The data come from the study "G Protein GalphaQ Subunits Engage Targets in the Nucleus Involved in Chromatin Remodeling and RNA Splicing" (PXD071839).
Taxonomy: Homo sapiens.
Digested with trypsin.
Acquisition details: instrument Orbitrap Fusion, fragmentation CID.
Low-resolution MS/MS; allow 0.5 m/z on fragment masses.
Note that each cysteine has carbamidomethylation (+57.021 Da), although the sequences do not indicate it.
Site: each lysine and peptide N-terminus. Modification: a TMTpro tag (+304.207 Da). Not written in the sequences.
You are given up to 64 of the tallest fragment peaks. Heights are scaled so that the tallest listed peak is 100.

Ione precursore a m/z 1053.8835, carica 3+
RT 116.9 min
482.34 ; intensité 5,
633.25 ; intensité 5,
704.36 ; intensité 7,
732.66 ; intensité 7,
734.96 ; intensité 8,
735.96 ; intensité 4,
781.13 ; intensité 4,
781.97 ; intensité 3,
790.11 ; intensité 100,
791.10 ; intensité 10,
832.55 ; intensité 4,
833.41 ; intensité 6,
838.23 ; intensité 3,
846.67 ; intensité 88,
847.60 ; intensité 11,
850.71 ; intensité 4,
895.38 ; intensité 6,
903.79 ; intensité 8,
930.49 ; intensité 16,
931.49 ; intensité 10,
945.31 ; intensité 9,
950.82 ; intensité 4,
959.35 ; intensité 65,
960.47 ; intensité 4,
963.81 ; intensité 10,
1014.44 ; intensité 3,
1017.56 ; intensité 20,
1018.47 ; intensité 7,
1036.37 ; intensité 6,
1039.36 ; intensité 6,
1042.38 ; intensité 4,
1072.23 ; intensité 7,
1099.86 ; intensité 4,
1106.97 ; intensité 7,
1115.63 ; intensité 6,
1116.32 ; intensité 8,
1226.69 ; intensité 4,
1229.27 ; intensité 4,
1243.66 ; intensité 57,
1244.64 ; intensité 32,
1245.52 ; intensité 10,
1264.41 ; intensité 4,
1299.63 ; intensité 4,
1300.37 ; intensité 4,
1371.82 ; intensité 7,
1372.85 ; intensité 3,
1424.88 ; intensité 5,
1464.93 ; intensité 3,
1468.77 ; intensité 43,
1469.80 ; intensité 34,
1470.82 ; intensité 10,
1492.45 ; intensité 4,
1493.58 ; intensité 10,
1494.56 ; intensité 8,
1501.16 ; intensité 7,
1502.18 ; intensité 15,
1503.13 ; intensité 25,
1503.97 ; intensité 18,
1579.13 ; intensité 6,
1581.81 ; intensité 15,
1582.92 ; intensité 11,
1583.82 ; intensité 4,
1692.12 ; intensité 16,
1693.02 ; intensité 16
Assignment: LKLPNCEDLPQPESPEAANCIR, probability 99%
Intensity explained: 71%; Cleavages seen: 12 of 21; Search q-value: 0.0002; Source protein: Inactive tyrosine-protein kinase transmembrane receptor ROR1 (ROR1, Q01973); Protein positions: 277-298; Measured neutral mass: 3158.629 Da; Residues whose order the peaks leave open: L1-K2, P4-E7, P10-Q11, P12-E13, A18-I21
Fragment annotation: 482.34 b3^2, 633.25 y5, 704.36 y6, 732.66 b7^2, 734.96 y13^2, 790.11 b8^2, 833.41 y7, 846.67 b9^2, 850.71 b2, 930.49 y8, 931.49 y8 isotope, 959.35 b11^2, 963.81 b3, 1017.56 y9, 1018.47 y9 isotope, 1072.23 b13^2, 1115.63 b14^2, 1243.66 y11, 1244.64 y11 isotope, 1264.41 b17^2, 1468.77 y13, 1469.80 y13 isotope, 1493.58 b21^2, 1581.81 y14, 1582.92 y14 isotope, 1692.12 b9, 1693.02 b9 isotope